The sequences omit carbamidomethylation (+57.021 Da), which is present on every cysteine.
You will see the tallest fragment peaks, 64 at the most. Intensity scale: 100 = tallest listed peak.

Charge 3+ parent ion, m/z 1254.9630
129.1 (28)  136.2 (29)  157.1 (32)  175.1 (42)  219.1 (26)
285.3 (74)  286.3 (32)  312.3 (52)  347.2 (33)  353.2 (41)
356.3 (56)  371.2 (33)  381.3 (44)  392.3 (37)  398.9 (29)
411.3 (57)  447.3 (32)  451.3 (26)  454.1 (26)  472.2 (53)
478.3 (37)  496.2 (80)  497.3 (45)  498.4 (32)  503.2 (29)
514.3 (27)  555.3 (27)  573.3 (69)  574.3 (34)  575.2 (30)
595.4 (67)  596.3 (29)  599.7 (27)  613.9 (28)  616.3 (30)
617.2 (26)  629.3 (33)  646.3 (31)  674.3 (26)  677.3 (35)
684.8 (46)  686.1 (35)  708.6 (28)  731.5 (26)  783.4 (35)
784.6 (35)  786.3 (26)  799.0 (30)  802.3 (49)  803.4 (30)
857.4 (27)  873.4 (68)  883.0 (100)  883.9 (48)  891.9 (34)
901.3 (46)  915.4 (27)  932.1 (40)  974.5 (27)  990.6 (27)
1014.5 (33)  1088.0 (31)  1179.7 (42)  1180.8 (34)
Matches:
1) GVQAM(ox)LDAVIDYLPSPVDVPAINGILD(-h2o)DGKDTPAER (prob. 0.40)
2) GVQAM(ox)LDAVIDYLPSPVDVPAINGILDD(-h2o)GKDTPAER (prob. 0.40)
Precursor neutral mass: 3761.867 Da
Explained peaks (best match):
175.1	y(1) +R
472.2	y(4) +PAE
573.3	y(5) +T
873.4	y(8) +GKD
599.7	y(11)^2+ +LD(-h2o)D
932.1	y(18)^2+
1179.7	y(23)^2+
157.1	b(2) +GV
285.3	b(3) +Q
356.3	b(4) +A
503.2	b(5) +M(ox)
616.3	b(6) +L
731.5	b(7) +D
802.3	b(8) +A
901.3	b(9) +V
451.3	b(9)^2+
1014.5	b(10) +I
454.1	y(4)-H2O
555.3	y(5)-H2O
129.1	a(2)
136.2	immonium Y
574.3	y(5) iso1
803.4	b(8) iso1

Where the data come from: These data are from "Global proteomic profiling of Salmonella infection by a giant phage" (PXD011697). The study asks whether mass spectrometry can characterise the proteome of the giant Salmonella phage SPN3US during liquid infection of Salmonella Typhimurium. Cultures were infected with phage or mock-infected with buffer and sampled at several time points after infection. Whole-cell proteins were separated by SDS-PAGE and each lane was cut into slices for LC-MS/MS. The sample: organism: Salmonella enterica serovar Typhimurium; material: cells; medium: M9CA medium with glucose. The digestion used trypsin. The experiment used Orbitrap Fusion Lumos as its mass spectrometer. Fragment tolerance: 0.5 m/z.